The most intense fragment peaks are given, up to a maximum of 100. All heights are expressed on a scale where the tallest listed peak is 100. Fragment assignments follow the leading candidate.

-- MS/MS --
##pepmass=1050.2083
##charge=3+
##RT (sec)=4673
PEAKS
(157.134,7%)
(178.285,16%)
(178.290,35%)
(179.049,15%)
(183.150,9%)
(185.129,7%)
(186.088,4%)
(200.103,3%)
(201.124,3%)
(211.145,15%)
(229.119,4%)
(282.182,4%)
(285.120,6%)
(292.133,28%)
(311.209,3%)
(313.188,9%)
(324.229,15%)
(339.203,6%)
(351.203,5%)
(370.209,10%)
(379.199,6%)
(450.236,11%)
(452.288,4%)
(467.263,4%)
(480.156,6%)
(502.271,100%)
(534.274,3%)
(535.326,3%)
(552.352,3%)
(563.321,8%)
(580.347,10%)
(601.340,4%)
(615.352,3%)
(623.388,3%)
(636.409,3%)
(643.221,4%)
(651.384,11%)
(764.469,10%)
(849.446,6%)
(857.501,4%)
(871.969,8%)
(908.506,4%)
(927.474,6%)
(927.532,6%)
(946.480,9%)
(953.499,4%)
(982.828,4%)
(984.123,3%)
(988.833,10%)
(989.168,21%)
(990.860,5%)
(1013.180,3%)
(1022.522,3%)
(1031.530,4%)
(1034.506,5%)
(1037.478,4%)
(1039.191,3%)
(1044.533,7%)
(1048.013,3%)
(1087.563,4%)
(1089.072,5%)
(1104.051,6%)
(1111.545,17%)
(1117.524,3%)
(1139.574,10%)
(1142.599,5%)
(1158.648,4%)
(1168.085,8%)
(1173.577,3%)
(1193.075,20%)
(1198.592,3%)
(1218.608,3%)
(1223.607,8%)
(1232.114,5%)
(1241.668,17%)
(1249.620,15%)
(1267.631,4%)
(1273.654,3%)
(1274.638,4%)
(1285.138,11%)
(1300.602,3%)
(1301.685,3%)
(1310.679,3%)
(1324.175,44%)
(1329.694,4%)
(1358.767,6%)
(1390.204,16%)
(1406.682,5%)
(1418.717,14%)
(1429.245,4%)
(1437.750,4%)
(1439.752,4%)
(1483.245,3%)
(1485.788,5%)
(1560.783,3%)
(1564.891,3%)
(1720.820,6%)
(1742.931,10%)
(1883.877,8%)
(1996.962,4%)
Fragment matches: 179.049 y1 | 292.133 y2 | 502.271 y4 | 601.340 y5 | 908.506 y8 | 1158.648 y10 | 1358.767 y12 | 1742.931 y16 | 871.969 y16^2 | 1031.530 y19^2 | 1111.545 y20^2 | 1193.075 y21^2 | 1249.620 y22^2 | 1285.138 y23^2 | 1390.204 y25^2 | 1418.717 y26^2 | 988.833 y27^3 | 185.129 b2 | 313.188 b3 | 370.209 b4 | 467.263 b5 | 580.347 b6 | 651.384 b7 | 764.469 b8 | 927.532 b9 | 1087.563 b10 | 1406.682 b13 | 1274.638 b24^2 | 1324.175 b25^2 | 1429.245 b27^2 | 1485.788 b28^2 | 1022.522 y19-H2O^2 | 450.236 b5-NH3 | 563.321 b6-NH3 | 1273.654 b12-H2O | 157.134 a2 | 552.352 a6 | 623.388 a7 | 1044.533 precursor-NH3^3 | 183.150 internal PI-CO | 186.088 internal QG | 200.103 internal AQ | 201.124 internal SL | 211.145 internal PI | 282.182 internal PIA | 324.229 internal PLL | 339.203 internal GPIA | 480.156 internal C[+57.0215]GFD | 989.168 y27^3 iso1
Rank 1: LAQGPIALYC[+57.0215]GFDPTADSLHLGHLVPLLC[+57.0215] - high
Chemical formula: C143H222N36O40S2; Monoisotopic mass: 3147.5885 Da; Precursor mass error: +4.6 ppm; Taxon: Escherichia coli; Termini: one end was not made by the enzyme; Order taken from the database: L1-A2, G11-D13, P14-D17, S18-L19, H20-L21, G22-L24, P26-L27

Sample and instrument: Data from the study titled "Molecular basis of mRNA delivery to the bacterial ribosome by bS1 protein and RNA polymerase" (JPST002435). Organism of origin: Escherichia coli. Conditions of this sample: fraction: peptide SEC fraction 6. The protease used was trypsin. The peptide ions were fragmented by HCD; the mass spectrometer was Orbitrap Fusion Lumos.